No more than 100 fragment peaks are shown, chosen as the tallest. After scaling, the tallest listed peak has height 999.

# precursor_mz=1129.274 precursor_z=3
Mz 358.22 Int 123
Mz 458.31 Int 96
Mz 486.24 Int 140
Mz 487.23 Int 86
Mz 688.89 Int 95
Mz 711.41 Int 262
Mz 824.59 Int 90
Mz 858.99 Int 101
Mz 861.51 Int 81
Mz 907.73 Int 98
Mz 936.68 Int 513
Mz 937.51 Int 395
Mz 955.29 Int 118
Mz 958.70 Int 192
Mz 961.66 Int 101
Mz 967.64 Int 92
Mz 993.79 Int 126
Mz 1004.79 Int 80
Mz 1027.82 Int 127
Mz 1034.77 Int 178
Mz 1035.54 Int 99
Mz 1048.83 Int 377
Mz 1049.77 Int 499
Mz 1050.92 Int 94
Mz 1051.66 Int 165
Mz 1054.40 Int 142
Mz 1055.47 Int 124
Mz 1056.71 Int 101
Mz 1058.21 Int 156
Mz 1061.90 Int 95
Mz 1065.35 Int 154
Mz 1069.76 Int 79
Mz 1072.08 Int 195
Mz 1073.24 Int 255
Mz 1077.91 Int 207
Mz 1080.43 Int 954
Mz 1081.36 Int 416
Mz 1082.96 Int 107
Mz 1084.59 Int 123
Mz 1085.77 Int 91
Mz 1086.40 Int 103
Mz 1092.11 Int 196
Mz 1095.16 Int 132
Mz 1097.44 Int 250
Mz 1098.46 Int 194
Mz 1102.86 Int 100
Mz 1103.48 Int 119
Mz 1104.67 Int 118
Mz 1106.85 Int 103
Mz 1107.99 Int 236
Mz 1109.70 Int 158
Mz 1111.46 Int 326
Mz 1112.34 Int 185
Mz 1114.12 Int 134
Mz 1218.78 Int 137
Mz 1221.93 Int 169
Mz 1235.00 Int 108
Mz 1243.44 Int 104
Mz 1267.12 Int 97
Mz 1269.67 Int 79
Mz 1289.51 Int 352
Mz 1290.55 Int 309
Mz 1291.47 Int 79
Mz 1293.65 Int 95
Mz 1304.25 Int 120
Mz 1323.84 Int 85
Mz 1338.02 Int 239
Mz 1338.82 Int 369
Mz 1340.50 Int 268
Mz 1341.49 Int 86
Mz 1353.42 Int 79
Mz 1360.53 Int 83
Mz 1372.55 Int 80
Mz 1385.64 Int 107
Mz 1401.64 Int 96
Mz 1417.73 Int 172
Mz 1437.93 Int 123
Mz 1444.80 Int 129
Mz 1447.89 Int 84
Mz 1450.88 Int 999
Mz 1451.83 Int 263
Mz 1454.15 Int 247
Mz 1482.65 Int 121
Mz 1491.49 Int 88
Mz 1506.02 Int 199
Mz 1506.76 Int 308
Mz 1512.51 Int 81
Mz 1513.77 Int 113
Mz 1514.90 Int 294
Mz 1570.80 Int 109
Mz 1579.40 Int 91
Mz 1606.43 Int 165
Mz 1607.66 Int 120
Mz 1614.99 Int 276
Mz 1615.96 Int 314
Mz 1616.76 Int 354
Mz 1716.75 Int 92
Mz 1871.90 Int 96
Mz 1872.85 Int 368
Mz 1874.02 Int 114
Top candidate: (+229.16)-QQPQPFVQSMLPQ(+0.98)K(+229.16)PHFGAVEETFR
Est. probability: 50%
Other contenders: (+229.16)-QQPQPFVQSMLPQK(+229.16)PHFGAVEETFR selected as M+1 [20%]; (+229.16)-QQPQPFVQ(+0.98)SMLPQK(+229.16)PHFGAVEETFR [10%]
Peak labels under the best match:
| m/z | ion |
|---|---|
| 1450.88 | y23++ |
| 936.68 | y14++ |
| 1048.83 | b14++ |
| 1872.85 | y14 |
| 1289.51 | y11 |
| 1290.55 | y11 13C |
| 1514.90 | y24++ |
| 711.41 | b4 |
| 1097.44 | b15++ |
| 1338.02 | y21++ |
| 1417.73 | b21++ |
| 1606.43 | b24++ |
| 1054.40 | b7 |
| 486.24 | b2 |
| 993.79 | y15++ |
| 358.22 | b1 |
| 1482.65 | b22++ |
| 955.29 | b6 |
| 1874.02 | y14 13C |
| 1513.77 | b11 |
| 1102.86 | y17++ |
| 967.64 | y23+++ |
| 861.51 | b13-H2O++ |
| 1353.42 | b20++ |
| 1269.67 | b9 |

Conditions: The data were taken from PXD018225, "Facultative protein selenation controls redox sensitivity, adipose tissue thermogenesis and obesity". Material from Mus musculus was analysed. Enzymatic digestion was performed using trypsin. The measurements used LTQ Orbitrap Velos as the mass spectrometer and CID for fragmentation. Fragments were measured at unit resolution, so match them within 0.5 m/z.